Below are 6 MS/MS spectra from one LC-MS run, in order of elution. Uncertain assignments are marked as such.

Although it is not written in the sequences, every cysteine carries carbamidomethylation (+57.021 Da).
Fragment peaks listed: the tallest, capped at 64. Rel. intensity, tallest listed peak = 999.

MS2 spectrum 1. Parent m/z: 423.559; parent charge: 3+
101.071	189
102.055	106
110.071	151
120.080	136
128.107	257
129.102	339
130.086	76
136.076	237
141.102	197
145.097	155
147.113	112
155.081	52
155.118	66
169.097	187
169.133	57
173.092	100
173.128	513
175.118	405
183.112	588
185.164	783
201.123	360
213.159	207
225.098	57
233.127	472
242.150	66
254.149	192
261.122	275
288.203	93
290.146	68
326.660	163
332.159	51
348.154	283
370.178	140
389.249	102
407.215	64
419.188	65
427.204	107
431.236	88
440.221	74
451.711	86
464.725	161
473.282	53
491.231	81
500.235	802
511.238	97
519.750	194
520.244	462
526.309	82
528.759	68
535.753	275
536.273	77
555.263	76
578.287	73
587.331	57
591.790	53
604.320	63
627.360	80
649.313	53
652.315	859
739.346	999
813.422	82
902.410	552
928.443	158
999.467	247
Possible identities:
1. VIQN[Deamidated]GETHTIR (99%)
Chemical formula: C53H89N17O19
Bond coverage: 8 of 10
Residues whose order the peaks leave open: V1-I2, G5-E6
Peaks accounted for:
101.071	189	immonium Q
102.055	106	immonium E
110.071	151	immonium H
120.080	136	unassigned
128.107	257	unassigned
129.102	339	unassigned
130.086	76	unassigned
136.076	237	unassigned
141.102	197	unassigned
145.097	155	unassigned
147.113	112	unassigned
155.081	52	unassigned
155.118	66	unassigned
169.097	187	unassigned
169.133	57	unassigned
173.092	100	unassigned
173.128	513	unassigned
175.118	405	y1+
183.112	588	unassigned
185.164	783	a2+
201.123	360	unassigned
213.159	207	b2+
225.098	57	unassigned
233.127	472	unassigned
242.150	66	unassigned
254.149	192	unassigned
261.122	275	unassigned
288.203	93	y2+
290.146	68	unassigned
326.660	163	unassigned
332.159	51	unassigned
348.154	283	unassigned
370.178	140	unassigned
389.249	102	y3+
407.215	64	y7++
419.188	65	unassigned
427.204	107	unassigned
431.236	88	unassigned
440.221	74	unassigned
451.711	86	unassigned
464.725	161	y8++
473.282	53	unassigned
491.231	81	b9++
500.235	802	unassigned
511.238	97	unassigned
519.750	194	y9-H2O++
520.244	462	y9-NH3++
526.309	82	y4+
528.759	68	y9++
535.753	275	unassigned
536.273	77	unassigned
555.263	76	unassigned
578.287	73	unassigned
587.331	57	unassigned
591.790	53	unassigned
604.320	63	unassigned
627.360	80	y5+
649.313	53	unassigned
652.315	859	unassigned
739.346	999	unassigned
813.422	82	y7+
902.410	552	unassigned
928.443	158	y8+
999.467	247	unassigned

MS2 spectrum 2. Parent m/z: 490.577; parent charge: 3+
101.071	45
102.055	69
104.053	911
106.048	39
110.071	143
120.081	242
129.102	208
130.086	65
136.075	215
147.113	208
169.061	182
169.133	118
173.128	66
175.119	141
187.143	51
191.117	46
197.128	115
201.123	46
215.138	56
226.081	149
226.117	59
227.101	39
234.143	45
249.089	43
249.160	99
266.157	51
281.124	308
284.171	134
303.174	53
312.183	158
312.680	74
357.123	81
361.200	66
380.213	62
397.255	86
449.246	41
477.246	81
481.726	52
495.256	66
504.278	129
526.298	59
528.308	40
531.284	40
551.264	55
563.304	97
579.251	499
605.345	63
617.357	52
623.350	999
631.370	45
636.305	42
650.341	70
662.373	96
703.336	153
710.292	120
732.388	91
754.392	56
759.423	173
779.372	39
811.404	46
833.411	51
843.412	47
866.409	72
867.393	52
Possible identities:
1. RYSGDMPVDTLSK picked at isotope +1 (99%)
Chemical formula: C62H101N17O22S
Bond coverage: 6 of 12
Residues whose order the peaks leave open: R1-D5, D9-L11
Peaks accounted for:
101.071	45	unassigned
102.055	69	unassigned
104.053	911	immonium M
106.048	39	unassigned
110.071	143	unassigned
120.081	242	unassigned
129.102	208	y1-H2O+
130.086	65	y1-NH3+
136.075	215	immonium Y
147.113	208	y1+
169.061	182	unassigned
169.133	118	unassigned
173.128	66	unassigned
175.119	141	unassigned
187.143	51	unassigned
191.117	46	unassigned
197.128	115	unassigned
201.123	46	unassigned
215.138	56	unassigned
226.081	149	unassigned
226.117	59	unassigned
227.101	39	unassigned
234.143	45	y2+
249.089	43	unassigned
249.160	99	unassigned
266.157	51	unassigned
281.124	308	b5-H2O++
284.171	134	unassigned
303.174	53	unassigned
312.183	158	unassigned
312.680	74	unassigned
357.123	81	unassigned
361.200	66	unassigned
380.213	62	y7++
397.255	86	unassigned
449.246	41	unassigned
477.246	81	unassigned
481.726	52	unassigned
495.256	66	unassigned
504.278	129	unassigned
526.298	59	unassigned
528.308	40	unassigned
531.284	40	unassigned
551.264	55	unassigned
563.304	97	y5+
579.251	499	b5+
605.345	63	unassigned
617.357	52	unassigned
623.350	999	unassigned
631.370	45	unassigned
636.305	42	unassigned
650.341	70	unassigned
662.373	96	y6+
703.336	153	unassigned
710.292	120	b6+
732.388	91	unassigned
754.392	56	unassigned
759.423	173	y7+
779.372	39	unassigned
811.404	46	unassigned
833.411	51	unassigned
843.412	47	unassigned
866.409	72	unassigned
867.393	52	unassigned

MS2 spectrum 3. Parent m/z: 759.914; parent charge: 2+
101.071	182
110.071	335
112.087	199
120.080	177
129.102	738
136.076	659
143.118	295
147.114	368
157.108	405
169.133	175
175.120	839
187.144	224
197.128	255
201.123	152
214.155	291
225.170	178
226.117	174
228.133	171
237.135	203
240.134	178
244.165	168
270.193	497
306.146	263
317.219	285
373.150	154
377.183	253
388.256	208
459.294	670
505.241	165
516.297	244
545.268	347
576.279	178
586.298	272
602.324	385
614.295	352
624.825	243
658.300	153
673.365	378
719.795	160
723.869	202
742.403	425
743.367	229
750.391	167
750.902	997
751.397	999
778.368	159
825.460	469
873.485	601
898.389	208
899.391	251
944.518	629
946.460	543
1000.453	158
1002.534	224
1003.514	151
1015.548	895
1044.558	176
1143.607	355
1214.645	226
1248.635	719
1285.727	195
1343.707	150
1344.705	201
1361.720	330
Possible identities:
1. RLPPYVFEQVNR picked at isotope +1 (50%)
Peaks accounted for:
101.071	182	immonium Q
110.071	335	unassigned
112.087	199	immonium R-NH3
120.080	177	immonium F
129.102	738	unassigned
136.076	659	immonium Y
143.118	295	unassigned
147.114	368	unassigned
157.108	405	y1-H2O+
169.133	175	unassigned
175.120	839	y1+
187.144	224	unassigned
197.128	255	unassigned
201.123	152	unassigned
214.155	291	unassigned
225.170	178	unassigned
226.117	174	unassigned
228.133	171	unassigned
237.135	203	unassigned
240.134	178	unassigned
244.165	168	unassigned
270.193	497	b2+
306.146	263	unassigned
317.219	285	unassigned
373.150	154	unassigned
377.183	253	unassigned
388.256	208	unassigned
459.294	670	unassigned
505.241	165	unassigned
516.297	244	y4+
545.268	347	unassigned
576.279	178	unassigned
586.298	272	unassigned
602.324	385	unassigned
614.295	352	unassigned
624.825	243	y10++
658.300	153	unassigned
673.365	378	unassigned
719.795	160	unassigned
723.869	202	unassigned
742.403	425	unassigned
743.367	229	unassigned
750.391	167	unassigned
750.902	997	precursor-NH3++
751.397	999	precursor-NH3++ M+1
778.368	159	unassigned
825.460	469	unassigned
873.485	601	b7+
898.389	208	unassigned
899.391	251	unassigned
944.518	629	unassigned
946.460	543	unassigned
1000.453	158	unassigned
1002.534	224	b8+
1003.514	151	unassigned
1015.548	895	unassigned
1044.558	176	unassigned
1143.607	355	unassigned
1214.645	226	unassigned
1248.635	719	y10+
1285.727	195	unassigned
1343.707	150	b11+
1344.705	201	y11-NH3+
1361.720	330	y11+

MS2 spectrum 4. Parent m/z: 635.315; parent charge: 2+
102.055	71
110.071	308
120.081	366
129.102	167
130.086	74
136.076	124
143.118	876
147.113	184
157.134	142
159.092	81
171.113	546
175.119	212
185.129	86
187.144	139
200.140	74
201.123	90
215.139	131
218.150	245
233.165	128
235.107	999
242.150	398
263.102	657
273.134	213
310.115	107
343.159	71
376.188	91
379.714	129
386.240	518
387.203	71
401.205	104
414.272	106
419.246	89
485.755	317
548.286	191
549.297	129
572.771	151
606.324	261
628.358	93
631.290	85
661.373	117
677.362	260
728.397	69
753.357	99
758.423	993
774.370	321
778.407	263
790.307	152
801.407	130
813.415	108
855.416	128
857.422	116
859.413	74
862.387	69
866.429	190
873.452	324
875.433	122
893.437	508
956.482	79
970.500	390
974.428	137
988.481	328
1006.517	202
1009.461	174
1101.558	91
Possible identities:
1. DFLDTAGYPAAK picked at isotope +1 (99%)
Chemical formula: C58H85N13O19
Bond coverage: 8 of 11
Residues whose order the peaks leave open: D1-F2, G7-Y8, P9-A10
Peaks accounted for:
102.055	71	unassigned
110.071	308	unassigned
120.081	366	immonium F
129.102	167	y1-H2O+
130.086	74	y1-NH3+
136.076	124	immonium Y
143.118	876	unassigned
147.113	184	y1+
157.134	142	unassigned
159.092	81	unassigned
171.113	546	unassigned
175.119	212	unassigned
185.129	86	unassigned
187.144	139	unassigned
200.140	74	y2-H2O+
201.123	90	y2-NH3+
215.139	131	unassigned
218.150	245	y2+
233.165	128	unassigned
235.107	999	a2+
242.150	398	unassigned
263.102	657	b2+
273.134	213	unassigned
310.115	107	unassigned
343.159	71	unassigned
376.188	91	b3+
379.714	129	unassigned
386.240	518	y4+
387.203	71	unassigned
401.205	104	int. LDTA
414.272	106	unassigned
419.246	89	unassigned
485.755	317	unassigned
548.286	191	unassigned
549.297	129	unassigned
572.771	151	unassigned
606.324	261	y6+
628.358	93	unassigned
631.290	85	unassigned
661.373	117	unassigned
677.362	260	y7+
728.397	69	unassigned
753.357	99	unassigned
758.423	993	unassigned
774.370	321	unassigned
778.407	263	y8+
790.307	152	unassigned
801.407	130	unassigned
813.415	108	unassigned
855.416	128	unassigned
857.422	116	unassigned
859.413	74	unassigned
862.387	69	unassigned
866.429	190	unassigned
873.452	324	unassigned
875.433	122	y9-H2O+
893.437	508	y9+
956.482	79	unassigned
970.500	390	unassigned
974.428	137	unassigned
988.481	328	unassigned
1006.517	202	y10+
1009.461	174	unassigned
1101.558	91	unassigned

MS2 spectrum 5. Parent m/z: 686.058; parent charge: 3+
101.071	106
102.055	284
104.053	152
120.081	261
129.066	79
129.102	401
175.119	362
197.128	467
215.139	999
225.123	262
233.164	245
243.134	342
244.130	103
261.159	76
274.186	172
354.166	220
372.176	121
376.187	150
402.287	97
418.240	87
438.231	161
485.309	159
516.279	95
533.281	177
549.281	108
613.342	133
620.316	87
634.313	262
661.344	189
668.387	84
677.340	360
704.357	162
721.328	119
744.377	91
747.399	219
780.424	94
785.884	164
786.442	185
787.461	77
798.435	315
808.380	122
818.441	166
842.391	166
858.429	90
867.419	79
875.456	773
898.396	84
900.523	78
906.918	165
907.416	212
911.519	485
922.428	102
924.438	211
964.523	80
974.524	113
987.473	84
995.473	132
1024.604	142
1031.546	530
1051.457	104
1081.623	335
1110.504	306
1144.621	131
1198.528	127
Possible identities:
1. KGVSLPDTLLGVGALTDKDR picked at isotope +1 (99%)
Chemical formula: C89H155N25O30
Bond coverage: 11 of 19
Residues whose order the peaks leave open: K1-L5, P6-T8, T16-D17, K18-D19
Peaks accounted for:
101.071	106	unassigned
102.055	284	unassigned
104.053	152	unassigned
120.081	261	unassigned
129.066	79	unassigned
129.102	401	unassigned
175.119	362	y1+
197.128	467	unassigned
215.139	999	unassigned
225.123	262	unassigned
233.164	245	unassigned
243.134	342	unassigned
244.130	103	int. GVS
261.159	76	unassigned
274.186	172	unassigned
354.166	220	unassigned
372.176	121	unassigned
376.187	150	unassigned
402.287	97	unassigned
418.240	87	y3+
438.231	161	y8++
485.309	159	b5+
516.279	95	y10++
533.281	177	unassigned
549.281	108	unassigned
613.342	133	unassigned
620.316	87	unassigned
634.313	262	y5+
661.344	189	unassigned
668.387	84	unassigned
677.340	360	unassigned
704.357	162	unassigned
721.328	119	unassigned
744.377	91	unassigned
747.399	219	y6+
780.424	94	b8-H2O+
785.884	164	unassigned
786.442	185	unassigned
787.461	77	unassigned
798.435	315	b8+
808.380	122	unassigned
818.441	166	y7+
842.391	166	unassigned
858.429	90	y8-NH3+
867.419	79	unassigned
875.456	773	y8+
898.396	84	unassigned
900.523	78	unassigned
906.918	165	unassigned
907.416	212	unassigned
911.519	485	b9+
922.428	102	unassigned
924.438	211	unassigned
964.523	80	unassigned
974.524	113	y9+
987.473	84	unassigned
995.473	132	unassigned
1024.604	142	b10+
1031.546	530	y10+
1051.457	104	unassigned
1081.623	335	b11+
1110.504	306	unassigned
1144.621	131	y11+
1198.528	127	unassigned

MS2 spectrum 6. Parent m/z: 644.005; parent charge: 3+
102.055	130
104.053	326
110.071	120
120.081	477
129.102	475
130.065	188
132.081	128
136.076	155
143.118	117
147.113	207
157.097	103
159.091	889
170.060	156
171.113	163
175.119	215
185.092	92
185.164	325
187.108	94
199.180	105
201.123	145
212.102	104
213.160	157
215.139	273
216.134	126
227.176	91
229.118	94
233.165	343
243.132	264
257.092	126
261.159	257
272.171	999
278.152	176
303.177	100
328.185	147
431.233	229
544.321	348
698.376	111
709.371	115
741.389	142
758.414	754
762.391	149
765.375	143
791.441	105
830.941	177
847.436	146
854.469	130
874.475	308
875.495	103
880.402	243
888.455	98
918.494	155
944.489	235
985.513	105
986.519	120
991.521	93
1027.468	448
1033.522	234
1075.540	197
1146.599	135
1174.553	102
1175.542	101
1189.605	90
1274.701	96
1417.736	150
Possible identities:
1. SKLPNISNMWDVIQQR picked at isotope +1 (50%)
2. SKLPNLSNMWDVIQQR picked at isotope +1 (50%)
These differ only by I and L, which have the same mass.
Peaks accounted for for the leading candidate:
102.055	130	unassigned
104.053	326	immonium M
110.071	120	unassigned
120.081	477	unassigned
129.102	475	unassigned
130.065	188	unassigned
132.081	128	unassigned
136.076	155	unassigned
143.118	117	unassigned
147.113	207	unassigned
157.097	103	unassigned
159.091	889	immonium W
170.060	156	unassigned
171.113	163	unassigned
175.119	215	y1+
185.092	92	unassigned
185.164	325	unassigned
187.108	94	unassigned
199.180	105	unassigned
201.123	145	unassigned
212.102	104	unassigned
213.160	157	unassigned
215.139	273	unassigned
216.134	126	b2+
227.176	91	unassigned
229.118	94	unassigned
233.165	343	unassigned
243.132	264	unassigned
257.092	126	unassigned
261.159	257	unassigned
272.171	999	unassigned
278.152	176	unassigned
303.177	100	y2+
328.185	147	int. DVI
431.233	229	y3+
544.321	348	y4+
698.376	111	unassigned
709.371	115	unassigned
741.389	142	y6-NH3+
758.414	754	y6+
762.391	149	unassigned
765.375	143	unassigned
791.441	105	unassigned
830.941	177	unassigned
847.436	146	unassigned
854.469	130	b8+
874.475	308	unassigned
875.495	103	unassigned
880.402	243	unassigned
888.455	98	unassigned
918.494	155	unassigned
944.489	235	y7+
985.513	105	b9+
986.519	120	b9+ M+1
991.521	93	unassigned
1027.468	448	unassigned
1033.522	234	unassigned
1075.540	197	y8+
1146.599	135	unassigned
1174.553	102	unassigned
1175.542	101	unassigned
1189.605	90	unassigned
1274.701	96	unassigned
1417.736	150	unassigned

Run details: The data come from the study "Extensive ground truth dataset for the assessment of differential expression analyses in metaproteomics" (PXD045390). A ground-truth metaproteomics dataset built to benchmark statistical methods for differential protein abundance. Six microbes were grown in biological quadruplicate under one or two conditions (temperature, light, medium, or closely related strains) and their peptides were mixed at defined ratios into three background matrices (mouse feces, sterile corn root, gnotobiotic mouse feces), giving 13 mixes of different complexity in quadruplicate; pure cultures were also measured. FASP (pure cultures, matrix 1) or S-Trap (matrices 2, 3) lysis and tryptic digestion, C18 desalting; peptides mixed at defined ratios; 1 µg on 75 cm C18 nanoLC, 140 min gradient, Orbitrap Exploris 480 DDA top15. The digest was prepared with trypsin. Fragmentation was carried out by HCD, with Orbitrap Exploris 480 as the instrument.